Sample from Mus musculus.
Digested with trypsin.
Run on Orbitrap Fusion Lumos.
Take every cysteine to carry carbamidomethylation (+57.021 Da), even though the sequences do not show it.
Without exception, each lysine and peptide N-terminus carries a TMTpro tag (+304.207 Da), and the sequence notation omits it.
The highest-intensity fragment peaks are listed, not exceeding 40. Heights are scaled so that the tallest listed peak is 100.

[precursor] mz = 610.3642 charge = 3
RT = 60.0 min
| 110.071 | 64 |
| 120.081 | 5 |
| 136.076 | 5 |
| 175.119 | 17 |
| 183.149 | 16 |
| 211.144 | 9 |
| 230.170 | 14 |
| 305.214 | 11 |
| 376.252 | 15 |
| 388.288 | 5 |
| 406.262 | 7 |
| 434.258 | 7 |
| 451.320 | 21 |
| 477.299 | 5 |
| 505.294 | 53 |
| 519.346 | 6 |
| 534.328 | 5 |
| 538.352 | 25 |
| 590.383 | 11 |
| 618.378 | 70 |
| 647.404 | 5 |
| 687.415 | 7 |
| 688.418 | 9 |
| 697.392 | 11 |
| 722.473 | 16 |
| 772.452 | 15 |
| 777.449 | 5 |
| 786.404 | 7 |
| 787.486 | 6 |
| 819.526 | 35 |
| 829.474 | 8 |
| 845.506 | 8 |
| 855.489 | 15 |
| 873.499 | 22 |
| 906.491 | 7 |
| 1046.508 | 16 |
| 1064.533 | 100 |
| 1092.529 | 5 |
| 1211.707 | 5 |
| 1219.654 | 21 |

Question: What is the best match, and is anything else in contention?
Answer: AELPGTHPLASK [almost certain]

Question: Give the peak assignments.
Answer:
110.071 → immonium H
183.149 → internal-LP-CO
211.144 → internal-LP
305.214 → intact tag
376.252 → b1
451.320 → y1
477.299 → a2
505.294 → b2
538.352 → y2
590.383 → a3
618.378 → b3
722.473 → y4
772.452 → b5
819.526 → y5
845.506 → a6
855.489 → b6-H2O
873.499 → b6
1211.707 → y9

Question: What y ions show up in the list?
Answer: y1, y2, y4, y5 and y9.

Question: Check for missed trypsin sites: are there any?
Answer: Missed cleavages: none.